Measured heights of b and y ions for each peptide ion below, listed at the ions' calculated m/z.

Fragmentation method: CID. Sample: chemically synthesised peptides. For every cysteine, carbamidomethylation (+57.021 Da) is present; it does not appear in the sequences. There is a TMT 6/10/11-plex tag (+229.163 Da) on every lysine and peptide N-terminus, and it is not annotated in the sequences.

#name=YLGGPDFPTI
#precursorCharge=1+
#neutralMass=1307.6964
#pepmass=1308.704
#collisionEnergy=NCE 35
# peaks
1177.61,11 "b9"
1076.56,3 "b8"
979.51,55 "b7"
916.48,3 "y9"
832.44,100 "b6"
689.35,1 "y6"
620.36,10 "b4"
563.34,7 "b3"
506.32,8 "b2"
393.23,4 "b1"
$$$$

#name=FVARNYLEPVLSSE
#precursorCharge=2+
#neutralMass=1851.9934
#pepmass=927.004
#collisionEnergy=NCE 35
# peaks
1618.92,1 "b12"
1531.88,7 "b11"
1476.77,6 "y13"
1418.80,15 "b10"
1377.70,5 "y12"
1306.66,3 "y11"
1222.68,89 "b8"
1093.64,20 "b7"
980.55,5 "b6"
873.46,23 "y8"
853.48,19 "b13^2"
817.49,24 "b5"
809.96,46 "b12^2"
766.45,100 "b11^2"
760.37,6 "y7"
738.89,7 "y13^2"
709.90,92 "b10^2"
703.45,6 "b4"
689.35,3 "y12^2"
660.37,32 "b9^2"
653.84,5 "y11^2"
631.33,33 "y6"
611.84,48 "b8^2"
547.34,7 "b3"
534.28,2 "y5"
476.31,4 "b2"
435.21,5 "y4"
377.24,8 "b1"
322.12,3 "y3"
$$$$

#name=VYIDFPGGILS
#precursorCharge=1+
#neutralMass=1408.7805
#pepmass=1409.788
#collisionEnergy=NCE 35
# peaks
1304.75,57 "b10"
1191.66,55 "b9"
1081.56,2 "y10"
1078.58,23 "b8"
1021.56,7 "b7"
964.53,5 "b6"
867.48,65 "b5"
720.41,100 "b4"
690.38,3 "y7"
605.39,12 "b3"
543.31,3 "y6"
492.30,10 "b2"
$$$$

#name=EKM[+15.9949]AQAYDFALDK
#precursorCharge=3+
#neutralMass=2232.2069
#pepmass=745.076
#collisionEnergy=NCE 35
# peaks
1171.62,6 "y8"
1100.58,11 "y7"
937.52,17 "y6"
929.48,28 "b12^2"
871.96,28 "b11^2"
822.49,44 "y5"
815.42,33 "b10^2"
779.90,33 "b9^2"
716.47,6 "b2"
706.37,100 "b8^2"
675.42,33 "y4"
648.85,17 "b7^2"
604.39,33 "y3"
567.32,22 "b6^2"
531.80,17 "b5^2"
491.30,28 "y2"
376.28,39 "y1"
$$$$

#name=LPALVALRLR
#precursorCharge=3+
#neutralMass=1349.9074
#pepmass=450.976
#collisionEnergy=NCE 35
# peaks
1008.67,2 "y9"
907.62,1 "b7"
840.58,1 "y7"
794.53,9 "b6"
727.49,6 "y6"
723.50,14 "b5"
628.43,27 "y5"
624.43,100 "b4"
588.91,49 "b9^2"
557.39,16 "y4"
532.36,84 "b8^2"
511.34,55 "b3"
504.84,95 "y9^2"
444.30,8 "y3"
440.31,2 "b2"
420.79,5 "y7^2"
364.25,19 "y6^2"
343.25,29 "b1"
314.72,21 "y5^2"
288.20,14 "y2"
279.20,5 "y4^2"
222.66,1 "y3^2"
175.12,22 "y1"
$$$$

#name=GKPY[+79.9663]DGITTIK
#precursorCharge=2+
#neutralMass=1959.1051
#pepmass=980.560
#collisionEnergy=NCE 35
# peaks
1673.93,1 "y10"
1584.84,6 "b10"
1316.67,52 "y9"
1269.66,8 "b7"
1219.62,4 "y8"
1156.58,2 "b6"
1099.56,89 "b5"
861.56,100 "y6"
837.47,5 "y10^2"
804.54,3 "y5"
792.93,3 "b10^2"
691.46,11 "y4"
685.86,1 "b8^2"
644.45,65 "b2"
635.34,1 "b7^2"
590.41,8 "y3"
550.28,2 "b5^2"
489.36,7 "y2"
488.80,2 "y7^2"
376.28,27 "y1"
$$$$

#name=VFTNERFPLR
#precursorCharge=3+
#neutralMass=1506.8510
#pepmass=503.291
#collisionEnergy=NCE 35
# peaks
820.44,10 "b5"
691.40,9 "b4"
688.43,1 "y5"
667.38,100 "b9^2"
610.83,36 "b8^2"
590.32,11 "y9^2"
577.35,8 "b3"
562.31,21 "b7^2"
532.32,24 "y4"
516.78,1 "y8^2"
488.77,43 "b6^2"
476.31,13 "b2"
466.26,3 "y7^2"
409.24,2 "y6^2"
385.26,18 "y3"
344.72,27 "y5^2"
329.24,8 "b1"
288.20,11 "y2"
266.67,2 "y4^2"
175.12,19 "y1"
$$$$

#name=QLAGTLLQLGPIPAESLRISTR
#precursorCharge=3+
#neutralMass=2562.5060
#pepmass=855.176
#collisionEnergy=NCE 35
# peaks
1732.02,2 "b15"
1602.98,2 "b14"
1509.87,2 "y14"
1434.89,6 "b12"
1396.79,5 "y13"
1339.77,5 "y12"
1321.80,1 "b11"
1242.72,2 "y11"
1224.75,13 "b10"
1195.20,25 "b21^2"
1167.73,37 "b9"
1144.68,11 "b20^2"
1129.63,16 "y10"
1103.65,63 "y21^2"
1101.16,4 "b19^2"
1054.65,24 "b8"
1047.11,34 "y20^2"
1044.62,11 "b18^2"
1032.58,2 "y9"
1011.59,19 "y19^2"
983.08,10 "y18^2"
961.54,6 "y8"
932.55,16 "y17^2"
926.59,16 "b7"
876.01,14 "y16^2"
832.50,22 "y7"
819.47,100 "y15^2"
813.50,37 "b6"
755.44,22 "y14^2"
745.47,7 "y6"
700.42,22 "b5"
698.90,19 "y13^2"
670.39,28 "y12^2"
621.86,2 "y11^2"
599.37,10 "b4"
565.32,14 "y10^2"
542.35,12 "b3"
481.27,1 "y8^2"
476.28,6 "y4"
471.31,25 "b2"
416.75,8 "y7^2"
363.20,1 "y3"
358.23,13 "b1"
$$$$